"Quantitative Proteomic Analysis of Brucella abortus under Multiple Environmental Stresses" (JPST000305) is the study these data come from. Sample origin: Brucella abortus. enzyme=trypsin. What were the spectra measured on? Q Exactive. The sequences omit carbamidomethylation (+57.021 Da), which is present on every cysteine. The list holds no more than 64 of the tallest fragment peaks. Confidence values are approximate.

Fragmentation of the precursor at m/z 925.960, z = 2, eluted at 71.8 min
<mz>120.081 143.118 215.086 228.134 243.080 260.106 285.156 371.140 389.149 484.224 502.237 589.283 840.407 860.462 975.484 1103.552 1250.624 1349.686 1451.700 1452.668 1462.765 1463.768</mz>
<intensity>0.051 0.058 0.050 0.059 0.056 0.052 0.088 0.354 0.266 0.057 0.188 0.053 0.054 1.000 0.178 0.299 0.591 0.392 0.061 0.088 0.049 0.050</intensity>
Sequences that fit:
#1 EMQIVFQDPFGSLSPR | 0.90
Elemental formula: C83H127N21O25S
Calculated monoisotopic mass: 1849.9033 Da
Organism: Brucella abortus
Neutral mass: 1849.905 Da
Matched peaks: 120.081 imm(F) | 243.080 b2-H2O | 260.106 int(MQ) | 371.140 b3-H2O | 389.149 b3 | 484.224 b4-H2O | 502.237 b4 | 860.462 y8 | 975.484 y9 | 1103.552 y10 | 1250.624 y11 | 1349.686 y12 | 1462.765 y13 | 1463.768 y13 13C